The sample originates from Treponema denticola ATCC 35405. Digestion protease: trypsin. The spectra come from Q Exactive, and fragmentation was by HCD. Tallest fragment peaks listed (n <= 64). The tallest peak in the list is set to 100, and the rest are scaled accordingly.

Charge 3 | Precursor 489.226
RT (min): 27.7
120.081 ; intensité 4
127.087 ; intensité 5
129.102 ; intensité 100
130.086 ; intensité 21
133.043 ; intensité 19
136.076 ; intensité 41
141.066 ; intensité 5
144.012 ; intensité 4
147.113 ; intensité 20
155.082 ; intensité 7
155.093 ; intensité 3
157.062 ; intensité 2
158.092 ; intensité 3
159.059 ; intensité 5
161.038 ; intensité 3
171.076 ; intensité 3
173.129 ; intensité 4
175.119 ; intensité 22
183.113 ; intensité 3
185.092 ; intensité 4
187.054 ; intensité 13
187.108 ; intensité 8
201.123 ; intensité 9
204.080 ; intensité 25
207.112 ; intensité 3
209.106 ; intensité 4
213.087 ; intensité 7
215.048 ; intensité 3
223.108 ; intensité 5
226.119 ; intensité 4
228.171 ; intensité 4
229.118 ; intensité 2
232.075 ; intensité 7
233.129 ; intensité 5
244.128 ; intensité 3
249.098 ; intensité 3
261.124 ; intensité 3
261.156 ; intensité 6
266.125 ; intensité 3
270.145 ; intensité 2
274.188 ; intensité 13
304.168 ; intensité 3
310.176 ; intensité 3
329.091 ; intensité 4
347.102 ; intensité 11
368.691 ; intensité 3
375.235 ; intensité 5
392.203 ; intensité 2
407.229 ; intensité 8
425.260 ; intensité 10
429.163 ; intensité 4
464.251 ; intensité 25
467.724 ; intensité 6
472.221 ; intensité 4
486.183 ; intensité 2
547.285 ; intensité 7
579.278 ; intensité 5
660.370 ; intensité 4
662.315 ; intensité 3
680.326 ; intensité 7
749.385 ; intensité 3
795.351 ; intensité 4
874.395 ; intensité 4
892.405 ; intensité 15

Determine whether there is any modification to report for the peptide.
Yes - carbamidomethylation on C1.

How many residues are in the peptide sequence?
The peptide has 13 residues.

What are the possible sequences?
C(cam)ADVKPDTDGPYK 0.99

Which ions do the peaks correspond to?
| m/z | ion |
|---|---|
| 147.113 | y1 |
| 310.176 | y2 |
| 407.229 | y3 |
| 464.251 | y4 |
| 579.278 | y5 |
| 680.326 | y6 |
| 795.351 | y7 |
| 892.405 | y8 |
| 232.075 | b2 |
| 347.102 | b3 |
| 129.102 | y1-18 |
| 130.086 | y1-17 |
| 662.315 | y6-18 |
| 874.395 | y8-18 |
| 329.091 | b3-18 |
| 133.043 | a1 |
| 204.080 | a2 |
| 127.087 | int. GP-28 |
| 155.082 | int. GP |
| 185.092 | int. PD-28 |
| 213.087 | int. PD |
| 228.171 | int. VK |
| 233.129 | int. PY-28 |
| 261.124 | int. PY |
| 429.163 | int. PDTD |
| 486.183 | int. PDTDG |
| 136.076 | immonium Y |

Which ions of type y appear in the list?
y1, y2, y3, y4, y5, y6, y7 and y8.

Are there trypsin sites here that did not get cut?
No.

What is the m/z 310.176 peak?
The peak at m/z 310.176 is the ion y2, which here means the last 2 residues (YK), charge 1+.